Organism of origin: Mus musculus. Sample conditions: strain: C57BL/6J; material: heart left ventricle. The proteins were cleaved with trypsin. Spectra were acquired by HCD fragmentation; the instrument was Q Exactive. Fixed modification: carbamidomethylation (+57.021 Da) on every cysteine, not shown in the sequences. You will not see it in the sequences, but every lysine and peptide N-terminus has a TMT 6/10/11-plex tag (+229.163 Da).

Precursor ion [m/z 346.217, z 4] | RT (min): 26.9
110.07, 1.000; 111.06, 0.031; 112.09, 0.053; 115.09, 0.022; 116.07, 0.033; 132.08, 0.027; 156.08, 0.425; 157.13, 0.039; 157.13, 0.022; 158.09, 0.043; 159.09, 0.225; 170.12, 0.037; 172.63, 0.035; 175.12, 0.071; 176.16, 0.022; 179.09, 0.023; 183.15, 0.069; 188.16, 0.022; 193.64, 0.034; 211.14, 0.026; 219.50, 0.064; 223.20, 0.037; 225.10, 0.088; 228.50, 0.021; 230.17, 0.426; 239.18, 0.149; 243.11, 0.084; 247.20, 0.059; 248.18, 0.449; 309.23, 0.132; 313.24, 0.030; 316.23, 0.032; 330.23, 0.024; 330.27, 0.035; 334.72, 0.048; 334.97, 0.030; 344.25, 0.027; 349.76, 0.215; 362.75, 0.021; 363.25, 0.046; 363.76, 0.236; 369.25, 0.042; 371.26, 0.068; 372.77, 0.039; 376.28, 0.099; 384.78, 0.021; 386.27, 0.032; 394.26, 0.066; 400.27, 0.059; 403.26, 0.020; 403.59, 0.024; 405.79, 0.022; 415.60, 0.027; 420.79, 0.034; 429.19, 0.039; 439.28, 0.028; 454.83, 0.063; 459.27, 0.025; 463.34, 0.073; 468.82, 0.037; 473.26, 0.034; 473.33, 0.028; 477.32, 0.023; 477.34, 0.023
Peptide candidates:
1. RKPIWSH (95%)
Formula: C59[13C]8H106N16[15N]2O13
Bond coverage: 5 of 6
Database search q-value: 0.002
Measured neutral mass: 1380.839 Da
Assignments: y1 at 156.08, y2 at 243.11, y3 at 429.19, b1 at 386.27, b1 2+ at 193.64, b3 2+ at 420.79, b4 2+ at 477.34, y2-H2O at 225.10, b2-NH3 2+ at 363.76, b4-NH3 2+ at 468.82, int(PI-CO) at 183.15, int(PI) at 211.14, imm(H) at 110.07, imm(R-NH3) at 112.09, imm(W) at 159.09, cleaved tag at 230.17